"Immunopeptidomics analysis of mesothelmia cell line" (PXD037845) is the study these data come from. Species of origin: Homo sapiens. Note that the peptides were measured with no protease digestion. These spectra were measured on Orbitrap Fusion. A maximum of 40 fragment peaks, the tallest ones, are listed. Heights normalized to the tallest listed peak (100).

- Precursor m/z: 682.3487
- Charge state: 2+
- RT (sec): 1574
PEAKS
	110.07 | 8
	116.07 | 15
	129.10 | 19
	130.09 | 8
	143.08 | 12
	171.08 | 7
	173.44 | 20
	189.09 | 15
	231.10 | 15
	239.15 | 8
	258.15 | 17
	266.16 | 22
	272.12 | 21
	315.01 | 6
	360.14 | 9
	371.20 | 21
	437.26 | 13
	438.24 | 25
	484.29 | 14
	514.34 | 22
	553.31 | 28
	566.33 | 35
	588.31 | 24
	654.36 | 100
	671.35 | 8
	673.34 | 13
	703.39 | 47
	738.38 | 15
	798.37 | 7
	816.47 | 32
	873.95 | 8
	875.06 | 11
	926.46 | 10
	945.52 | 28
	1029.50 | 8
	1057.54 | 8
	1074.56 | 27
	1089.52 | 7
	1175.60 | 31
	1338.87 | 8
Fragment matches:
438.24  y3
566.33  y4
703.39  y5
816.47  y6
945.52  y7
1074.56  y8
1175.60  y9
588.31  y9^2+
189.09  b2
798.37  b7
926.46  b8
1089.52  b9
129.10  y1-H2O
130.09  y1-NH3
258.15  y2-NH3
1057.54  y8-NH3
171.08  b2-H2O
272.12  b3-H2O
673.34  precursor-H2O^2+
231.10  internal TE
266.16  internal HK
360.14  internal TEE
110.07  immonium H
Sequences that fit: {"STTEELHKYQK": "secure, 99%"}
Theoretical neutral mass: 1362.6779 Da; Precursor mass error: +3.6 ppm; Intensity explained: 58%; Backbone bonds with an ion: 8 of 10; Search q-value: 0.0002; Residues the ladder does not order: S1-T2, Q10-K11